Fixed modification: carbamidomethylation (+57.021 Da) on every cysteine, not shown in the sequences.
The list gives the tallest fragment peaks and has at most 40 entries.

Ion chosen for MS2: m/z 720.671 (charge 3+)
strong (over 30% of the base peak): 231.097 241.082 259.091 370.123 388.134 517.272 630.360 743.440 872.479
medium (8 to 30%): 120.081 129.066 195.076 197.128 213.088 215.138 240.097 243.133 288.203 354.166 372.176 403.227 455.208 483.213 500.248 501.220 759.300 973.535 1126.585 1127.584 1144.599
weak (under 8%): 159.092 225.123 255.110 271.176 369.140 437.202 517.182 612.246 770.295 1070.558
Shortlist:
1. LEEELEEEQGNTELINDR: 90%
Modifications: none; Elemental formula: C88H142N24O39; Calculated mass: 2158.9866 Da; Explained intensity: 41%; Cleavages seen: 5 of 17; Source protein: Myosin-9 (MYH9, P35579); Taxon: Homo sapiens
What each peak is: 517.272 y4 | 630.360 y5 | 243.133 b2 | 372.176 b3 | 501.220 b4 | 500.248 y4-NH3 | 225.123 b2-H2O | 354.166 b3-H2O | 483.213 b4-H2O | 215.138 a2 | 370.123 EEE-H2O internal | 388.134 EEE internal

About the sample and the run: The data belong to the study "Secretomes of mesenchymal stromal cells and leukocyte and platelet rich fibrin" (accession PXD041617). The sample analysed here came from Homo sapiens. Sample conditions: material: L-PRF conditioned medium; extract: conditioned medium, 3 kDa ultrafiltration. Proteins were digested with trypsin. Mass spectrometer LTQ Orbitrap Elite, fragmentation HCD.